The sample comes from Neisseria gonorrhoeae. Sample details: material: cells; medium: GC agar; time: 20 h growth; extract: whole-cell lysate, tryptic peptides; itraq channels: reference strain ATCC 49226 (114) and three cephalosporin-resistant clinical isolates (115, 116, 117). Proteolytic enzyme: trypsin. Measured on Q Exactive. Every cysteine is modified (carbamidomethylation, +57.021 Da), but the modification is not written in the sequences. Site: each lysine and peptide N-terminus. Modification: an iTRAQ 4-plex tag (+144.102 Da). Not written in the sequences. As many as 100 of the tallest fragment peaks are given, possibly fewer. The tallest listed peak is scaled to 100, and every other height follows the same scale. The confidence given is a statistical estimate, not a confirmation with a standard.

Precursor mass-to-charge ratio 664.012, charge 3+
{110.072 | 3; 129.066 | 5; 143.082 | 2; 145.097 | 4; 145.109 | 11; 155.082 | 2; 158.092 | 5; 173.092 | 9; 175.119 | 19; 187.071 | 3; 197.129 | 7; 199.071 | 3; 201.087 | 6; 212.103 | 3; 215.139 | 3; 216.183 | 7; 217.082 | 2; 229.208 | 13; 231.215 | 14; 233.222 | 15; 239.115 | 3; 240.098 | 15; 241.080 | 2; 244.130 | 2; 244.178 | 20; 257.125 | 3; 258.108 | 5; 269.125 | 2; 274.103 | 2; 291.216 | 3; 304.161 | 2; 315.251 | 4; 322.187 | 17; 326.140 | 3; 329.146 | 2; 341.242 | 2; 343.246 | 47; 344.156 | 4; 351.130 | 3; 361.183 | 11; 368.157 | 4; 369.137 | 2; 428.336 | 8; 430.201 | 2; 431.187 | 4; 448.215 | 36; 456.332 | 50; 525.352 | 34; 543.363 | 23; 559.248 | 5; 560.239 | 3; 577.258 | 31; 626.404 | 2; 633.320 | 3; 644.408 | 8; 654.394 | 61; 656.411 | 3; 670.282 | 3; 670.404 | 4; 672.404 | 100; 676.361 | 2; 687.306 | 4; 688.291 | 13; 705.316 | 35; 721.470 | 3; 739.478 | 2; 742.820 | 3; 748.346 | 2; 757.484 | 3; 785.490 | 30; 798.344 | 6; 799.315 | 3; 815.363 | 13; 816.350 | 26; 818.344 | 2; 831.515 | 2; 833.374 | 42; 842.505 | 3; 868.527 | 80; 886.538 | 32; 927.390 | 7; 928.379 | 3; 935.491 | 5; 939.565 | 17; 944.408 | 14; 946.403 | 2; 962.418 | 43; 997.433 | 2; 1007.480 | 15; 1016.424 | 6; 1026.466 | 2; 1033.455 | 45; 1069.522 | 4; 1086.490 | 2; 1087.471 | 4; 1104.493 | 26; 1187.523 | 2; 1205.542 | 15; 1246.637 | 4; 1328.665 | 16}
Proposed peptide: VVISEITAAEQQESGER (99%)
Matched intensity: 83% | Bonds covered: 16 of 16 | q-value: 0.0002 | Order not shown by the fragments: none
Peaks accounted for:
143.082 AA internal
145.097 TA-CO internal
145.109 tag ion
155.082 TA-H2O internal
158.092 y1-NH3
173.092 TA internal
175.119 y1
187.071 GE internal
197.129 IT-H2O internal
199.071 SE-H2O internal
201.087 AE internal
215.139 IT internal
216.183 a1
217.082 SE internal
240.098 EQ-H2O internal
244.130 TAA internal
244.178 b1
257.125 QQ internal
258.108 EQ internal
274.103 ESG internal
304.161 y2
315.251 a2
329.146 AEQ internal
343.246 b2
344.156 y3-NH3
361.183 y3
428.336 a3
430.201 y4-H2O
431.187 y4-NH3
448.215 y4
456.332 b3
525.352 b4-H2O
543.363 b4
559.248 y5-H2O
577.258 y5
644.408 a5
654.394 b5-H2O
672.404 b5
687.306 y6-H2O
688.291 y6-NH3
705.316 y6
785.490 b6
815.363 y7-H2O
816.350 y7-NH3
833.374 y7
868.527 b7-H2O
886.538 b7
939.565 b8-H2O
944.408 y8-H2O
962.418 y8
1016.424 y9-NH3
1033.455 y9
1086.490 y10-H2O
1087.471 y10-NH3
1104.493 y10
1187.523 y11-H2O
1205.542 y11